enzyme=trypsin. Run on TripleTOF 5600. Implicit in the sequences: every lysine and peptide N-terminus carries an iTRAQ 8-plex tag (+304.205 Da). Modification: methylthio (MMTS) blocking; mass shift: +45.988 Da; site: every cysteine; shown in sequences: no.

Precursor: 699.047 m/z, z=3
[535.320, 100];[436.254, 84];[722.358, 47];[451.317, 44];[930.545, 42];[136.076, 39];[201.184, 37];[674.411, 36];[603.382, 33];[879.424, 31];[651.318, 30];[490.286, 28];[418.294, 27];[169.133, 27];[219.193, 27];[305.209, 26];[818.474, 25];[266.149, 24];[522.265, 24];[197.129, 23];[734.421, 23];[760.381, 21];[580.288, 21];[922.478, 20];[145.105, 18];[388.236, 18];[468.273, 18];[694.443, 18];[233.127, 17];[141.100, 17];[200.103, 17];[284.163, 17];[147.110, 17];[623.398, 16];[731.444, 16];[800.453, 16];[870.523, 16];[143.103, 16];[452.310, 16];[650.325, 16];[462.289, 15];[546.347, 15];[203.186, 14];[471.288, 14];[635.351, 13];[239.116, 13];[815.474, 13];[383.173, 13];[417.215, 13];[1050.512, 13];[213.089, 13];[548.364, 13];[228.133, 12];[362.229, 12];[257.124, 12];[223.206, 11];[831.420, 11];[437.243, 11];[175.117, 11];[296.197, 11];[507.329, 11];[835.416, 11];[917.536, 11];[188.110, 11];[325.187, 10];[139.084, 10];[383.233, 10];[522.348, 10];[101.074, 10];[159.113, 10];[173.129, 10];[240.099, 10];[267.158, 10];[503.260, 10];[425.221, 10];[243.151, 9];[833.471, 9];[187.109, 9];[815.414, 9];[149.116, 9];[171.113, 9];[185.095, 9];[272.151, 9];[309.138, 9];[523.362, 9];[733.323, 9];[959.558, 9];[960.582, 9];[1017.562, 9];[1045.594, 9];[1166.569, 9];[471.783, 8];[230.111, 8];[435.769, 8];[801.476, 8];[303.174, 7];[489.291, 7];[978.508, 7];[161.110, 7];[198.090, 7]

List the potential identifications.
MVPVSVQQSLAAYNQR
Assignment confidence: 99%

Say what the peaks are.
136.08	imm. Y
175.12	y1
296.20	int VPV
303.17	y2
305.21	tag ion
417.22	y3
436.25	b1
507.33	a2
535.32	b2
580.29	y4
651.32	y5
722.36	y6
731.44	b4
800.45	b5-H2O
818.47	b5
917.54	b6
922.48	y8
1045.59	b7
1050.51	y9

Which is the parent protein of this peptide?
Programmed cell death 6-interacting protein (PDCD6IP, Q8WUM4), residues 358 to 373.

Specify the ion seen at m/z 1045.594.
The peak at m/z 1045.594 is the ion b7, which here means the first 7 residues (MVPVSVQ), charge 1+.